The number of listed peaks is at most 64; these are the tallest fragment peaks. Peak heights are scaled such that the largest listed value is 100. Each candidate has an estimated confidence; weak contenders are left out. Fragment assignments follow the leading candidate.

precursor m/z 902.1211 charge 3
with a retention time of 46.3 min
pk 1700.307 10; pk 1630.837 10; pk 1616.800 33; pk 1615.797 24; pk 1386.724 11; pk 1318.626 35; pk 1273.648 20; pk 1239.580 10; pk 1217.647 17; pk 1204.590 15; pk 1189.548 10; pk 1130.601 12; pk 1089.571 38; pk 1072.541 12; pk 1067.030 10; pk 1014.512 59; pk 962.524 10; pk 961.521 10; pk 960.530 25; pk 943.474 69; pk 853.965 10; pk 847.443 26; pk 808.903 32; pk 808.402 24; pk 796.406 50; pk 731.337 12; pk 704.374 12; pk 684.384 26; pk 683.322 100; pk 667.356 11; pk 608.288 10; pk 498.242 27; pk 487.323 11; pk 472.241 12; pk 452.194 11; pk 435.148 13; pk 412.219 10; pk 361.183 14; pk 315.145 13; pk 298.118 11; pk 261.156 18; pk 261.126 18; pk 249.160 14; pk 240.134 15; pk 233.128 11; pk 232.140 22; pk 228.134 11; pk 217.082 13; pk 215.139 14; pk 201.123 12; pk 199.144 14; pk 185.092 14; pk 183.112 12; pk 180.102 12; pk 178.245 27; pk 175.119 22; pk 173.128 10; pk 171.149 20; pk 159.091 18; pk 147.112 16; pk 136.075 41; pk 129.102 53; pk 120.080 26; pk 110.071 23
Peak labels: 175.119 -> y1 +R, 232.140 -> y2 +G, 361.183 -> y3 +E, 498.242 -> y4 +H, 683.322 -> y6 +GQ, 796.406 -> y7 +L, 943.474 -> y8 +F, 472.241 -> y8^2, 1014.512 -> y9 +A, 1204.590 -> y10 +W(kyn), 1318.626 -> y11 +N, 1615.797 -> y14 +PSI, 808.402 -> y14^2, 684.384 -> b5, 847.443 -> b6 +Y, 960.530 -> b7 +I, 1089.571 -> b8 +E, 1273.648 -> b10 +PS, 608.288 -> y5-H2O, 240.134 -> b2-NH3, 120.080 -> b2-H2O^2, 667.356 -> b5-NH3, 1072.541 -> b8-NH3, 173.128 -> internal SI-CO, 183.112 -> internal SI-H2O, 185.092 -> internal PS, 201.123 -> internal SI, 228.134 -> internal IN, 315.145 -> internal QW, 412.219 -> internal PSIN, 110.071 -> immonium H, 136.075 -> immonium Y, 159.091 -> immonium W, 808.903 -> y14^2 13C, 1616.800 -> y14 13C
Candidate: KQWQIYIEPSINW(kyn)AFLGQHEGR
Confidence in the match: 0.90
Modifications: oxidation to kynurenine on W13 | Elemental formula: C125H182N34O34 | Calculated monoisotopic mass: 2703.3558 Da | Precursor error: -5.3 ppm | Bonds covered: 15 of 21 | Measured neutral mass: 2703.341 Da | Residues the ladder does not order: K1-I5, P9-S10, G17-Q18

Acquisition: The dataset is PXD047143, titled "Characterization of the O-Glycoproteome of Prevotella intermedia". The sample was sourced from Prevotella intermedia ATCC 25611 = DSM 20706. The peptides result from digestion with trypsin. Spectrometer: Orbitrap Fusion Lumos.